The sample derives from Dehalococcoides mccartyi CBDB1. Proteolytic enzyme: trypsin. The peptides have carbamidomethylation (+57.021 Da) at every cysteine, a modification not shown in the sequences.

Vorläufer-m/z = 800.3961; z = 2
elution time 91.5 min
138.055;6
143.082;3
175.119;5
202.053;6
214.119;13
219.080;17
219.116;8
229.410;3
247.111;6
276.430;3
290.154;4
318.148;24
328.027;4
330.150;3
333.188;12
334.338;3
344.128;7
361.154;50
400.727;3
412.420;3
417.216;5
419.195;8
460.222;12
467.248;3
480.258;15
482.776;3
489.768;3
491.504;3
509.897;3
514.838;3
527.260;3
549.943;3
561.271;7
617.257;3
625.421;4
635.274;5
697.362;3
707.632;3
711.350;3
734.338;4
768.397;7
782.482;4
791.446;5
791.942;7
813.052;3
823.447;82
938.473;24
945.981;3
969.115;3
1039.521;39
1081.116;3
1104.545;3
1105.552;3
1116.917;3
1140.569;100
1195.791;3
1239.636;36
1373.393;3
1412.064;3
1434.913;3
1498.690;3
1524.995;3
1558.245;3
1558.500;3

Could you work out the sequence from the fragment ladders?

The precursor has m/z 800.3961 and charge 2+, which gives a neutral mass of 1598.778 Da.

y ladder, starting at 19.018 for water plus a proton, read from the C-terminus:
y1 175.119: +156.101 = R
y3 333.188: +158.069 = maybe A + S, or G + T; order not shown
y4 480.258: +147.070 = F
y(n) 823.447: +343.189 = a gap that this step does not resolve
y(n) 938.473: +115.026 = D
y(n) 1039.521: +101.048 = T
y(n) 1140.569: +101.048 = T
y(n) 1239.636: +99.067 = V
From the final y ion to the full peptide (MH+): 360.15 = a gap that this step does not resolve

Series: b; read from: N-terminus; start: a proton (1.007):
b(n) 143.082: +142.075 = tentatively A + A
b(n) 214.119: +71.037 = A
b(n) 361.154: +147.035 = M(+15.99)
b(n) 460.222: +99.068 = V
b(n) 561.271: +101.049 = T

Result: [142.075]AM(+15.99)VTTD[343.189]F[158.069]R, incomplete where a mass is shown.

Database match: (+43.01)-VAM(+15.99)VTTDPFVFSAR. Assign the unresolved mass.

142.075 Da is (+43.01)-V, whose residues add up to 142.074.
343.189 Da is PFV, whose residues add up to 343.190.
158.069 Da is SA, whose residues add up to 158.069.
Calculated mass 1598.776 Da; observed 1598.778 Da.

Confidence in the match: probable
What each peak is:
y_10	1140.569
y_7	823.447
b_3	361.154
y_9	1039.521
y_11	1239.636
internal AM(+15.99)V	318.148
y_8	938.473
internal AM(+15.99)	219.080
y_4	480.258
b_2	214.119
b_4	460.222
y_3	333.188
internal M(+15.99)V-CO	219.116
internal AM(+15.99)VT	419.195
p-CH4SO++	768.397
b_5	561.271
internal M(+15.99)V	247.111
y_1	175.119
b_1	143.082